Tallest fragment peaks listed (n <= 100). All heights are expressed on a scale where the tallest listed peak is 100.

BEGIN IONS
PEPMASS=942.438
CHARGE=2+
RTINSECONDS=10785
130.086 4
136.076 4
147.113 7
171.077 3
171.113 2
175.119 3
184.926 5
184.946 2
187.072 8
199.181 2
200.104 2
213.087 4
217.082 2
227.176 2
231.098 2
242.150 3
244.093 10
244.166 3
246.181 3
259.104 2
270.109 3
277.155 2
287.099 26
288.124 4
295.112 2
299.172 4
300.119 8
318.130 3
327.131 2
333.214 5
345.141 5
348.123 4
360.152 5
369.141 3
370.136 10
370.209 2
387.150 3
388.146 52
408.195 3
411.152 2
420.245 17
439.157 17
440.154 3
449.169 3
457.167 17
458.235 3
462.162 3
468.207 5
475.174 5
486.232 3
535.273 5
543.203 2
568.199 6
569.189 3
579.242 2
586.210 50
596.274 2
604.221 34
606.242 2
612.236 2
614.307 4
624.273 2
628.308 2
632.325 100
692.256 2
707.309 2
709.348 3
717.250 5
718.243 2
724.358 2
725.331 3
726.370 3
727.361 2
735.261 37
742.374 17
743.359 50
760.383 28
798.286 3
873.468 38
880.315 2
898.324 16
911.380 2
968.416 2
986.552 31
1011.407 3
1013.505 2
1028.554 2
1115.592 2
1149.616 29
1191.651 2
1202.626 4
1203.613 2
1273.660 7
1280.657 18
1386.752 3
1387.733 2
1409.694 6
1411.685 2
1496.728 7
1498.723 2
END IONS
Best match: (+43.01)-GGETSEMYLIQPDSSVK 0.99
Mods: carbamylation on the N-terminus; Formula: C79H126N20O31S; Monoisotopic mass: 1882.8619 Da; Protein match: Fibrinogen beta chain (FGB, P02675); Protein's organism: Homo sapiens; Precursor neutral mass: 1882.861 Da
Annotated peaks: y1-17 at 130.09, Imm-Y at 136.08, y1 at 147.11, GE internal at 187.07, LI-28 internal at 199.18, PD internal at 213.09, SE internal at 217.08, LI internal at 227.18, ET internal at 231.10, IQ internal at 242.15, y2 at 246.18, a3 at 259.10, YL internal at 277.16, b3 at 287.10, MY internal at 295.11, PDS internal at 300.12, ETS internal at 318.13, y3 at 333.21, SEM internal at 348.12, a4 at 360.15, b4-18 at 370.14, PDSS internal at 387.15, b4 at 388.15, MYL internal at 408.20, y4 at 420.25, TSEM internal at 449.17, b5-18 at 457.17, b5 at 475.17, y5 at 535.27, b6-18 at 586.21, b6 at 604.22, y6 at 632.33, b7-18 at 717.25, b7 at 735.26, y7-18 at 742.37, y7-17 at 743.36, y7 at 760.38, y8 at 873.47, b8-18 at 880.32, b8 at 898.32, y9 at 986.55, b9 at 1011.41, y10 at 1149.62, y11 at 1280.66, y12 at 1409.69, y13 at 1496.73

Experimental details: The sample was obtained from Homo sapiens. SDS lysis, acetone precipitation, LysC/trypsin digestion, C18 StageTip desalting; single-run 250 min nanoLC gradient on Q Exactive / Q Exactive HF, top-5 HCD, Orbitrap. Conditions of this sample: material: high-grade serous ovarian tumour tissue; clinical group: high-grade serous ovarian cancer. Cleavage enzyme: trypsin. The data were collected using HCD fragmentation.